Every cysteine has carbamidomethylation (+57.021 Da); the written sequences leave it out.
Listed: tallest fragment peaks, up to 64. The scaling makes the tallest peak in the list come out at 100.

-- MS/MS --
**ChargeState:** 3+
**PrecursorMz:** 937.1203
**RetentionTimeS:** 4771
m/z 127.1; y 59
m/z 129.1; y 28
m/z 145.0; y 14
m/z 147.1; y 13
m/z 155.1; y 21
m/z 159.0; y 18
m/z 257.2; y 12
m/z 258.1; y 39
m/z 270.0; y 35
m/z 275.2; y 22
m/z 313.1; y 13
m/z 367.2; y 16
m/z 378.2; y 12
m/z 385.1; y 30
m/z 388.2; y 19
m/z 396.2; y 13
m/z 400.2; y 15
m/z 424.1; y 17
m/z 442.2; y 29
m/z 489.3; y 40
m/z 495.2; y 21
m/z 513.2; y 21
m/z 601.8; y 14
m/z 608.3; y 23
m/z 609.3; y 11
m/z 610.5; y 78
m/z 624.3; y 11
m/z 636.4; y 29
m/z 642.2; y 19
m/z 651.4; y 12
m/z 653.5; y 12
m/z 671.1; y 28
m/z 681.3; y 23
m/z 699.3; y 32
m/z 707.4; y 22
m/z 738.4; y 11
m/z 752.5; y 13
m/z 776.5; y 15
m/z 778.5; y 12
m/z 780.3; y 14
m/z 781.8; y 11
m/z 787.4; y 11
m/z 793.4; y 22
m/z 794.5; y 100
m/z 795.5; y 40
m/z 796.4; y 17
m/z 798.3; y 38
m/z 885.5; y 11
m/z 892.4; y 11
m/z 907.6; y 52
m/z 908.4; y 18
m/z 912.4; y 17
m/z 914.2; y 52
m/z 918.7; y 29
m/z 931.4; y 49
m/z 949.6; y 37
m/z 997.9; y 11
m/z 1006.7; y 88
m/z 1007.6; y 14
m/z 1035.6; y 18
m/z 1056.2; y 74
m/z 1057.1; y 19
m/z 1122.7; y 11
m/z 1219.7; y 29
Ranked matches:
1. GPN[+0.9840]GDAWVNAGGKDYSPSQISAFTLQK 0.98
Elemental formula: C124H185N33O42; Monoisotopic mass: 2808.3355 Da; Intensity explained: 74%; Backbone bonds with an ion: 21 of 26; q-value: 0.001; Protein match: Chaperone protein DnaK (dnaK, A0A7Y7QSV5); Position in protein: 96-122; Measured neutral mass: 2808.339 Da; Order not shown by the fragments: G1-P2, G4-D5, G12-Y15
Fragment annotation: 794.5 y7, 1006.7 y19^2, 610.5 y11^2, 1056.2 y20^2, 127.1 a2, 907.6 y8, 914.2 y17^2, 931.4 p-H2O^3, 795.5 y7+i, 489.3 y4, 258.1 y2-NH3, 798.3 b8, 949.6 y18^2, 270.0 b3, 699.3 b7, 442.2 b5, 636.4 y5, 1219.7 y11, 681.3 b7-H2O, 275.2 y2, 707.4 y6, 513.2 b6, 155.1 b2, 495.2 b6-H2O, 388.2 y3, 159.0 imm. W, 1035.6 y9, 908.4 y8+i, 912.4 b9, 424.1 b5-H2O, 776.5 y7-H2O, 780.3 b8-H2O, 147.1 y1, 752.5 b15^2, 257.2 y2-H2O or b6^2, 885.5 y16^2, 1122.7 y10

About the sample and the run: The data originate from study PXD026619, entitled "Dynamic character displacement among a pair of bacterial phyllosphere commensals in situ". The study covers Rhizobium sp. Leaf68 and Sphingomonas sp. Leaf257. Proteolytic enzyme: trypsin. Instrument and fragmentation method: Orbitrap Fusion, HCD. Fragments were measured at unit resolution, so match them within 0.5 m/z.